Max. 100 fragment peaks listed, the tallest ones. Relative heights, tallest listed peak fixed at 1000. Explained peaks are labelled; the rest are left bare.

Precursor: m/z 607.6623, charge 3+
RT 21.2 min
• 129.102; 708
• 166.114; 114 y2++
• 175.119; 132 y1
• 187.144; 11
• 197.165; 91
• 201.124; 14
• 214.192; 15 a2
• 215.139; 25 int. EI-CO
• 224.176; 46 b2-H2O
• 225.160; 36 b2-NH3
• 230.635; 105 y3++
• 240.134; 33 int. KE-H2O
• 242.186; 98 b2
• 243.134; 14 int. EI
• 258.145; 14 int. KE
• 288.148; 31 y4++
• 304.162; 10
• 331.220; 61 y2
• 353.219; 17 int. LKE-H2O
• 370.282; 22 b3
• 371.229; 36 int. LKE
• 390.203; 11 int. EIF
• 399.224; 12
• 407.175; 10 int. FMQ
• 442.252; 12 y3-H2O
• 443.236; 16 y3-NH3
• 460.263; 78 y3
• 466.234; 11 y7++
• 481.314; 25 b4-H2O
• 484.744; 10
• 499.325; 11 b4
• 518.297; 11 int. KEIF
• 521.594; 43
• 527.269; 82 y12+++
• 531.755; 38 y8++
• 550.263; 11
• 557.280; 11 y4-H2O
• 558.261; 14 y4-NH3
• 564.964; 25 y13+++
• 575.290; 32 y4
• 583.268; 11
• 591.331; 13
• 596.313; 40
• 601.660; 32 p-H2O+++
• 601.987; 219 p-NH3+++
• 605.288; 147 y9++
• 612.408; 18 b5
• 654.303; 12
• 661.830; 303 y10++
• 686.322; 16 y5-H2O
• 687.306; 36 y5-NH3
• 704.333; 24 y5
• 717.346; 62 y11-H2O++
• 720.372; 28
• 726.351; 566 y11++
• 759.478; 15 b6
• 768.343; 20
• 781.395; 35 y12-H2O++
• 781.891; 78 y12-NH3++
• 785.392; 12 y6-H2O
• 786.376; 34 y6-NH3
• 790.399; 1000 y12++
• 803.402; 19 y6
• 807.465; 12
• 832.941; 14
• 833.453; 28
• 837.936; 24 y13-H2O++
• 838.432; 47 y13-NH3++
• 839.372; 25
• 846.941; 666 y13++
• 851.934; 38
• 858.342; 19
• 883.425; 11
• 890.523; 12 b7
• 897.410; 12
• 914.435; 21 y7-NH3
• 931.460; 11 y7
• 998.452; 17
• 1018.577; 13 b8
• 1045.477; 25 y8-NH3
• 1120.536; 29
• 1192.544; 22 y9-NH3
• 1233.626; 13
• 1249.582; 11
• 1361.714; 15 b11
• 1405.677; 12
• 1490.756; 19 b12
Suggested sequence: KLKEIFMQVEDERR
Assignment confidence: confident
Modifications: none
Molecular formula: C79H133N23O24S
Theoretical neutral mass: 1819.9615 Da
Matched intensity: 79%
Bond coverage: 13 of 13
From protein: Myosin-10 (MYH10, P35580)
Location: 1850-1863
Protein's organism: Homo sapiens
Observed mass: 1819.965 Da
Stretches of unproven order: none

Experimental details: Origin (species): Homo sapiens. Sample conditions: strain: HEK293T; material: cells; treatment: MAGED2 wild type bait; genotype: MAGED2 wild type. Digestion: trypsin. Fragmentation: HCD.